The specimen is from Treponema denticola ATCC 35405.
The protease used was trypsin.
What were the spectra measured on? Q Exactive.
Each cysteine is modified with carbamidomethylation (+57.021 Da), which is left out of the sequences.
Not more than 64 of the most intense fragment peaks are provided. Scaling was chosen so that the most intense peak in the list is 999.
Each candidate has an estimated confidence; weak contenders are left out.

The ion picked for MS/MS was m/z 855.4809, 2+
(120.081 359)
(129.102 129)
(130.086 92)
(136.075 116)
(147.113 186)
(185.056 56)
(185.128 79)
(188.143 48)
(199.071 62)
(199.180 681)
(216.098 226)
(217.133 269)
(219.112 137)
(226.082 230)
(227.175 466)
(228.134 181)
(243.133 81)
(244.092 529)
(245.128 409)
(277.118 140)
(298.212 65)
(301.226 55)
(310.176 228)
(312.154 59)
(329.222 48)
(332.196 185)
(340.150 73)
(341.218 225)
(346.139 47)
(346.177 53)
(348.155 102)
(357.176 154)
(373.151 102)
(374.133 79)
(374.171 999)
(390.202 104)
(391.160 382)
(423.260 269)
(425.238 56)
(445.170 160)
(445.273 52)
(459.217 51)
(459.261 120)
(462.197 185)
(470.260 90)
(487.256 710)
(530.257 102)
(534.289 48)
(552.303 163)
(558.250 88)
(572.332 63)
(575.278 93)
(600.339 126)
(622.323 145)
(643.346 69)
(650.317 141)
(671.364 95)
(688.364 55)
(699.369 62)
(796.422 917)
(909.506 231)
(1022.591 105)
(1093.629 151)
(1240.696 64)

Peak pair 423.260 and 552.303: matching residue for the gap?
Peak-to-peak difference 129.043; matches glutamate (E), residue mass 129.043.

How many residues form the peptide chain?
The peptide is 14 residues long.

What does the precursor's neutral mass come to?
The neutral mass is 1708.947 Da, from (m/z − 1.00728) × 2.

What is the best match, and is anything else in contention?
  LLNEFALLPFELYK, 99%

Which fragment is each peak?
ion	m/z
int(PFE)	374.171
y6	796.422
int(LPFE)	487.256
a2	199.180
b2	227.175
int(NEF)	391.160
imm. F	120.081
y3	423.260
y7	909.506
y2	310.176
b3	341.218
y1	147.113
int(NEFA)	462.197
int(FAL)	332.196
y4	552.303
int(LNE)	357.176
y9	1093.629
int(PFELY)	650.317
y1-H2O	129.102
imm. Y	136.075
y8	1022.591
int(FEL)	390.202
int(EFA)	348.155
int(NEF-H2O)	373.151
y1-NH3	130.086
b4	470.260
int(ALL)	298.212
y10	1240.696
y5	699.369
b6	688.364
y4-H2O	534.289

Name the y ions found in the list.
y1, y2, y3, y4, y5, y6, y7, y8, y9 and y10.

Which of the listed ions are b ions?
b2, b3, b4 and b6.